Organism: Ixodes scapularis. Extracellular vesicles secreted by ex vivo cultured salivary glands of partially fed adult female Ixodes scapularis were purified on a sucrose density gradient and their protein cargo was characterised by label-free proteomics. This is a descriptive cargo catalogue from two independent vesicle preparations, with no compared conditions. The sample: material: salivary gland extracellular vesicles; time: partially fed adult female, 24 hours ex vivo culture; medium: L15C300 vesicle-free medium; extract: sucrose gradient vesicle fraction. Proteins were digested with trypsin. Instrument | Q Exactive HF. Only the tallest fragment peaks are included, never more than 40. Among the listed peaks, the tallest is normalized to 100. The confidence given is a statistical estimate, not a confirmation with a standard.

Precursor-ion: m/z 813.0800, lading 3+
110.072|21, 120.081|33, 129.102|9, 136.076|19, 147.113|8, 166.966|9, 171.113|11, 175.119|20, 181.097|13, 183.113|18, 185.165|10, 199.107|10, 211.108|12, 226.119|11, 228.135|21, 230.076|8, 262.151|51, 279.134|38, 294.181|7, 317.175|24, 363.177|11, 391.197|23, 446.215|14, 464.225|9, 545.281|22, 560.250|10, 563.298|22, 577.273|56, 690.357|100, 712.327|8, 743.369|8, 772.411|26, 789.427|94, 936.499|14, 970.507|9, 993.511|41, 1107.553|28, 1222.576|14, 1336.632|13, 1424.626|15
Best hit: LNPQHTVPTINDNGFVLWESR
Certainty: 99%
Modified residues: none
Mass error: -0.2 ppm
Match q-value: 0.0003
Residues whose order the peaks leave open: L1-N2, P3-I10
Matched peaks: 175.12: y1; 262.15: y2; 391.20: y3; 577.27: y4; 690.36: y5; 789.43: y6; 936.50: y7; 993.51: y8; 1107.55: y9; 1222.58: y10; 1336.63: y11; 228.14: b2; 560.25: y4-17; 545.28: y9-18^2; 211.11: b2-17; 772.41: b7-18; 970.51: b9-18; 171.11: int(PT-28); 181.10: int(PT-18); 199.11: int(PT); 226.12: int(PQ); 230.08: int(ND); 363.18: int(PQH); 464.23: int(PQHT); 563.30: int(PQHTV); 110.07: immonium H; 120.08: immonium F